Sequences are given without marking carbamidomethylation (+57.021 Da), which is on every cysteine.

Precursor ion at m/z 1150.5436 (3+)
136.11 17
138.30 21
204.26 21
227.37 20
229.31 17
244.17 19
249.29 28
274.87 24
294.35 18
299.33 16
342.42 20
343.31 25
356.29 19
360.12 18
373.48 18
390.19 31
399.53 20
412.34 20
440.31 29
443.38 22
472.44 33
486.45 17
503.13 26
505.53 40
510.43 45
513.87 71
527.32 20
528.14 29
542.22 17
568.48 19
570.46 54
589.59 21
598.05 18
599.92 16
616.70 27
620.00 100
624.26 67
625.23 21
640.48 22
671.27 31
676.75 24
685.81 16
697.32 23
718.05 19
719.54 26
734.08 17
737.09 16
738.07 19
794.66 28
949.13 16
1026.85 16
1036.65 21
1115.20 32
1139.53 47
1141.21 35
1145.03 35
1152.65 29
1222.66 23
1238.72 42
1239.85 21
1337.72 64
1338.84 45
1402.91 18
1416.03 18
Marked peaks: 294.35 y2 +FK | 510.43 y4 +DT | 624.26 y5 +N | 794.66 y7 +GL | 1036.65 y9 +IE | 1222.66 y11 +GE | 1337.72 y12 +N(deam) | 136.11 b2(2+) +NR | 342.42 b3 +A | 568.48 b5 +PE | 697.32 b6 +E | 513.87 b9(2+) +VTE | 1139.53 b10 +L | 570.46 b10(2+) | 1238.72 b11 +V | 620.00 b11(2+) | 676.75 b12(2+) +L | 734.08 b13(2+) +D | 1145.03 parent-H2O(3+) | 625.23 y5 M+1 | 1239.85 b11 M+1 | 1338.84 y12 M+1
Peptide call: NRAPEEVTELVLDNCLCVN(deam)GEIEGLNDTFK
Posterior probability: 90%
PTMs: deamidation on N19
Monoisotopic mass: 3448.6127 Da
Bond coverage: 16 of 29
From protein: Acidic leucine-rich nuclear phosphoprotein 32 family member E (Anp32e, P97822)
Precursor neutral mass: 3448.609 Da
Order not shown by the fragments: N1-R2, P4-E5, V7-E9, N14-V18, G20-E21, I22-E23, G24-L25, D27-T28, F29-K30

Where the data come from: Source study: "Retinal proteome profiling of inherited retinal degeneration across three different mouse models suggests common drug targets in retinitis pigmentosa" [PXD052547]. The sample originates from Mus musculus. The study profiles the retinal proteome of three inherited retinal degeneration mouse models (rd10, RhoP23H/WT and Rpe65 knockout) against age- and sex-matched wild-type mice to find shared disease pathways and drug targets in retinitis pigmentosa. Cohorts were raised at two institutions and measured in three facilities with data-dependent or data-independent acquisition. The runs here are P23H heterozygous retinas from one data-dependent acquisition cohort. Conditions of this sample: material: retina; genotype: RhoP23H/WT heterozygous; health: retinitis pigmentosa model (autosomal dominant). The peptides come from proteins digested with trypsin. Peptides were fragmented with HCD and the spectra were recorded on Orbitrap Fusion Lumos. The fragment scans are low resolution (about ±0.5 m/z).